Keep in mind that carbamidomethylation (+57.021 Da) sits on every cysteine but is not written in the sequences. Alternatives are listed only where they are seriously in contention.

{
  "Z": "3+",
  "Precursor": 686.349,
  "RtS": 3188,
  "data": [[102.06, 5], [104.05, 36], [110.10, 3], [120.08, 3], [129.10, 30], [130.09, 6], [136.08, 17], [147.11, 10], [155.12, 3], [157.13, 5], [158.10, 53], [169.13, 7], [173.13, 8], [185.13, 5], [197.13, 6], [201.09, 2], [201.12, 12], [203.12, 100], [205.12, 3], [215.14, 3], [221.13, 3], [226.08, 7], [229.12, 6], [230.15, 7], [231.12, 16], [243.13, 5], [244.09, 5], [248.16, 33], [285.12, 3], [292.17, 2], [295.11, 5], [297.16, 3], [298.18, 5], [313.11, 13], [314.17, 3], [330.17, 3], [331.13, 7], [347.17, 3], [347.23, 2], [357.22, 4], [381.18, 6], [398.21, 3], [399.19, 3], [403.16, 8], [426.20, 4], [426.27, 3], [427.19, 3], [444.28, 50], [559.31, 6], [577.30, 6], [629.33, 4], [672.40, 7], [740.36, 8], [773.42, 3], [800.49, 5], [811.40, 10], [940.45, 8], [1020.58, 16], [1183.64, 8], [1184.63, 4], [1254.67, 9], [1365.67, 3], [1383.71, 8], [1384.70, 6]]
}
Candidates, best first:
1) MVENSLEAYGYKLDPVTK: 99%
Mods: none; Share of listed intensity explained: 74%; Bonds covered: 12 of 17; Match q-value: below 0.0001; From protein: Formate acetyltransferase (pflB, A0AAE6IX37); Location: 113-130; Observed mass: 2056.025 Da; Order not shown by the fragments: M1-V2, E3-L6, G10-Y11
Explained peaks:
147.11  y1
248.16  y2
347.23  y3
444.28  y4
559.31  y5
672.40  y6
800.49  y7
1020.58  y9
1183.64  y10
1254.67  y11
1383.71  y12
231.12  b2
129.10  y1-H2O
130.09  y1-NH3
230.15  y2-H2O
426.27  y4-H2O
203.12  a2
169.13  internal PV-CO
173.13  internal SL-CO
197.13  internal PV
201.09  internal EA
201.12  internal SL
215.14  internal LE-CO
226.08  internal EN-H2O
229.12  internal VE
243.13  internal LE
244.09  internal EN
292.17  internal YK
298.18  internal PVT
313.11  internal ENS-H2O
314.17  internal LEA
330.17  internal SLE
331.13  internal ENS
357.22  internal KLD
102.06  imm. E
104.05  imm. M
136.08  imm. Y

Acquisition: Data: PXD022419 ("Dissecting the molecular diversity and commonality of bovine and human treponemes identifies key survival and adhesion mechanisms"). Peptides were produced with trypsin as the protease. Source instrument: Q Exactive.